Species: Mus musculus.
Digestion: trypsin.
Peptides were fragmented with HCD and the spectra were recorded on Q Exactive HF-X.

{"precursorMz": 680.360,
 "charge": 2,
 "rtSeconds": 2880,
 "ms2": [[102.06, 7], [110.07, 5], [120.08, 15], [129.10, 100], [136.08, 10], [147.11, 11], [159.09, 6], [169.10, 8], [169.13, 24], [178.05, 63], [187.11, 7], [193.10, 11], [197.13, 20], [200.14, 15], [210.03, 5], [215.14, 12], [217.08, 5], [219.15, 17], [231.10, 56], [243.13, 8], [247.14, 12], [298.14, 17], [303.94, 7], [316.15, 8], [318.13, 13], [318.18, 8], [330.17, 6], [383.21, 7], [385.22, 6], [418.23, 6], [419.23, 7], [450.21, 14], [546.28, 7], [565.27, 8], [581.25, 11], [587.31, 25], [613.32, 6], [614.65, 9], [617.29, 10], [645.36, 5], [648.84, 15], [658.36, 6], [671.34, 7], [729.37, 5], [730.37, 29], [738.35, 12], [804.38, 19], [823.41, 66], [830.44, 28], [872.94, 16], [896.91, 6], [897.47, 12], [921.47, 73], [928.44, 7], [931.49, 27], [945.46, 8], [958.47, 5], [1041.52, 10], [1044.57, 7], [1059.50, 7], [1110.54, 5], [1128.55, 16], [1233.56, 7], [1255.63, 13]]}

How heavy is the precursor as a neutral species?
1358.705 Da, found by subtracting 1.00728 from the m/z and multiplying the difference by 2.

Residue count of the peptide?
It has 13 residues.

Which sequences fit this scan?
VSELTGQVQAAEK (99%)

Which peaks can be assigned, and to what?
147.11 y1, 418.23 y4, 546.28 y5, 645.36 y6, 830.44 y8, 931.49 y9, 1044.57 y10, 187.11 b2, 316.15 b3, 129.10 y1-H2O, 330.17 y3-NH3, 169.10 b2-H2O, 298.14 b3-H2O, 102.06 immonium E
Likely interfering peptide: AKPVWYAGRDPAAAPATGNK, charge 3, m/z 681.03; its peaks: 200.14 b2, 318.18 y3, 419.23 y4, 587.31 y6, 658.36 y7, 897.47 y10